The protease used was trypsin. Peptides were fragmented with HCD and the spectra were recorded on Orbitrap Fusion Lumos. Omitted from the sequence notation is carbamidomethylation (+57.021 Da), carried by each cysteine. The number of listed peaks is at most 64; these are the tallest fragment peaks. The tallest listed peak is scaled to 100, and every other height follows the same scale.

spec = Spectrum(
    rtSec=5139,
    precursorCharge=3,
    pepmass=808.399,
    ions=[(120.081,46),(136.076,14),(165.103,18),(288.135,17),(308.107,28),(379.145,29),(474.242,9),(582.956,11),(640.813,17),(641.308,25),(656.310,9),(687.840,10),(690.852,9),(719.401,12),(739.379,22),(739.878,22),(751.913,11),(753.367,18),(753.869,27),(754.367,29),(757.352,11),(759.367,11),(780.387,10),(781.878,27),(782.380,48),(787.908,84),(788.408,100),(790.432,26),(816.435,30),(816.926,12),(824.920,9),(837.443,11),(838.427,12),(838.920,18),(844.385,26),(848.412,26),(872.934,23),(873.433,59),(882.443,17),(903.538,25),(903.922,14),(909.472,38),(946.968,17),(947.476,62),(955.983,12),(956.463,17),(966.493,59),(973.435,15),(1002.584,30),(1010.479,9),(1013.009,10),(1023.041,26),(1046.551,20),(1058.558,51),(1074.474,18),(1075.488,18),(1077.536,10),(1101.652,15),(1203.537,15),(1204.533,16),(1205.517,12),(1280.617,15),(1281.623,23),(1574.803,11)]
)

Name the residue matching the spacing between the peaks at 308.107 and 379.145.
The gap equals 71.038 and corresponds to alanine (A), which has a residue mass of 71.037.

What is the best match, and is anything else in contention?
FCALNWEDQSAVVLATVDKEK (highly likely, 90%)

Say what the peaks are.
120.081: F immonium; 308.107: b(2); 379.145: b(3); 719.401: y(6); 751.913: y(14)^2+; 790.432: y(7); 816.435: y(15)^2+; 909.472: y(16)^2+; 966.493: y(17)^2+; 1002.584: y(9); 1023.041: y(18)^2+; 1058.558: y(19)^2+; 1101.652: y(10)
Another precursor seems to contribute: HLQM[+15.9949]DIHIFEPQGISFLETESTFM[+15.9949]TNK (4+, m/z 807.14): 656.310: y(5); 844.385: y(7); 973.435: y(8); 1280.617: b(10)